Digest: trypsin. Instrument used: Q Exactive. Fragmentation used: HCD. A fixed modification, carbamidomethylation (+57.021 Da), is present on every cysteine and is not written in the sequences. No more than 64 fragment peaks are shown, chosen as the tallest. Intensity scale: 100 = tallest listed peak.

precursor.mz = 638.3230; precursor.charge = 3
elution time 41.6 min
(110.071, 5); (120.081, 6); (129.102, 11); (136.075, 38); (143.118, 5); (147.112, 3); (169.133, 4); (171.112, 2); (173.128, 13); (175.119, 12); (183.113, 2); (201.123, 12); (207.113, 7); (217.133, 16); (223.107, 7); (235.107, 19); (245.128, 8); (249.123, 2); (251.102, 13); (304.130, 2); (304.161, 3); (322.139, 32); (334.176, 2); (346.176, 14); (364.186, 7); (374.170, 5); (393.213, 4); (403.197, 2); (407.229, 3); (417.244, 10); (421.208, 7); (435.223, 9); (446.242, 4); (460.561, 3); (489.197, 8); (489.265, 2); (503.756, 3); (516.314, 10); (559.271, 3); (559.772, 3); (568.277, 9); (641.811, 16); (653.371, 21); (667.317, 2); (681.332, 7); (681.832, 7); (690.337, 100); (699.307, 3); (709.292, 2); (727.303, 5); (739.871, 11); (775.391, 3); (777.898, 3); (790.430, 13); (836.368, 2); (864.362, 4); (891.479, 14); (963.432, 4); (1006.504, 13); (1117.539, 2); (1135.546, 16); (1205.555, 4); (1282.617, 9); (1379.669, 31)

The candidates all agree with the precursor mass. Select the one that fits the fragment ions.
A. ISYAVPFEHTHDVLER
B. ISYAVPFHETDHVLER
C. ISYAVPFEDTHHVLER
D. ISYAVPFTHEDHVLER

The answer is C.

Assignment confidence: confident, 99%
Fragment assignments: 110.071 H immonium; 120.081 F immonium; 136.075 Y immonium; 143.118 AV-CO internal; 171.112 AV internal; 173.128 a2; 175.119 y1; 183.113 b2-H2O; 201.123 b2; 207.113 YA-CO internal; 217.133 PF-CO internal; 223.107 SY-CO internal; 235.107 YA internal; 245.128 PF internal; 251.102 SY internal; 304.130 SYA-H2O internal; 304.161 y2; 322.139 SYA internal; 334.176 YAV internal; 346.176 b3-H2O; 364.186 b3; 374.170 PFE internal; 407.229 a4; 417.244 y3; 421.208 SYAV internal; 435.223 b4; 446.242 y7++; 489.197 PFED internal; 503.756 y8++; 516.314 y4; 559.271 y9-H2O++; 559.772 y9-H2O++ isotope; 568.277 y9++; 641.811 y10++; 653.371 y5; 681.332 y11-H2O++; 681.832 y11-H2O++ isotope; 690.337 y11++; 727.303 PFEDTH internal; 739.871 y12++; 775.391 y13++; 790.430 y6; 891.479 y7; 1006.504 y8; 1117.539 y9-H2O; 1135.546 y9; 1282.617 y10; 1379.669 y11